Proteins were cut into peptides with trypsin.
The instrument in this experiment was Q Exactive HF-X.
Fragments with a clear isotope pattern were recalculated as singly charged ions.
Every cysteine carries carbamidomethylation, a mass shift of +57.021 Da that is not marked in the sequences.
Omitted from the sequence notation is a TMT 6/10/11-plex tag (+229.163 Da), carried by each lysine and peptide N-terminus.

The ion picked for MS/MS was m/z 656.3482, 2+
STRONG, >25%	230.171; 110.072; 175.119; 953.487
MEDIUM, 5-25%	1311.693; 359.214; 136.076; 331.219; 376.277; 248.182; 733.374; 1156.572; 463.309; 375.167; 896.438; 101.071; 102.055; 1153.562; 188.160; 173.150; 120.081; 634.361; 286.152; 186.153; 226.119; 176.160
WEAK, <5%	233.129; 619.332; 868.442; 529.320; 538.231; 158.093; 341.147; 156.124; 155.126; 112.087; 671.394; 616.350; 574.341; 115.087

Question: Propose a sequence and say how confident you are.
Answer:
1. EPYNYLQR (prob. 0.99)

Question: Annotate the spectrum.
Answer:
175.119 → y1
953.487 → y7
359.214 → b1
619.332 → b3
733.374 → b4
896.438 → b5
158.093 → y1-NH3
286.152 → y2-NH3
331.219 → a1
868.442 → a5
1311.693 → p
375.167 → internal PYN
538.231 → internal PYNY
101.071 → imm(Q)
102.055 → imm(E)
112.087 → imm(R-NH3)
136.076 → imm(Y)
230.171 → cleaved tag

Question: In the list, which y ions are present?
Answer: y1 and y7.

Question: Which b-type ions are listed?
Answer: b1, b3, b4 and b5.

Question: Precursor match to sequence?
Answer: The computed m/z is 656.3484; the error is therefore -0.3 ppm.